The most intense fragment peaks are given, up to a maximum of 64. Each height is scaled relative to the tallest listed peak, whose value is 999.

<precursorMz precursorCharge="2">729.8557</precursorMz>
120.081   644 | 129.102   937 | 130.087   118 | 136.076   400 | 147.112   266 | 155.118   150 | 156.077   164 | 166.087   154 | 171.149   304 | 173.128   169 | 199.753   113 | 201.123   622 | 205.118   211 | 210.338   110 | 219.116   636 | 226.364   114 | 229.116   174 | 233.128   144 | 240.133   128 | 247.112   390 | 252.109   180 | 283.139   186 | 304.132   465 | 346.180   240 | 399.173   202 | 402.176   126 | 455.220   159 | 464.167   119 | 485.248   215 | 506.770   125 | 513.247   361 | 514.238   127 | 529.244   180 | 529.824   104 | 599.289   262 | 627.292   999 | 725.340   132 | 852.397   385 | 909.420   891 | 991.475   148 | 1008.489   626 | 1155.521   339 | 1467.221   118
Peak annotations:
b5: 627.292
b8: 909.420
F immonium: 120.081
internal-VM(ox)-28: 219.116
b9: 1008.489
a2: 201.123
internal-GVM(ox): 304.132
internal-VM(ox): 247.112
b7: 852.397
b4: 513.247
b10: 1155.521
a5: 599.289
internal-VM(ox)V: 346.180
a4: 485.248
y2: 205.118
internal-PQG: 283.139
internal-HN: 252.109
internal-PQGVM(ox): 529.244
b2: 229.116
b8^2+: 455.220
b9-17: 991.475
Assignment: DIFHNPQGVM(ox)VVS
Confidence in the match: 0.99
Not ruled out: none
Calculated mass: 1457.6973 Da
Precursor error: -0.3 ppm
Share of listed intensity explained: 66%

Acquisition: Sample conditions: material: conidial surface peptides (trypsin shaving); medium: potato dextrose agar. The proteins had been digested by trypsin. Instrument of acquisition: Q Exactive HF.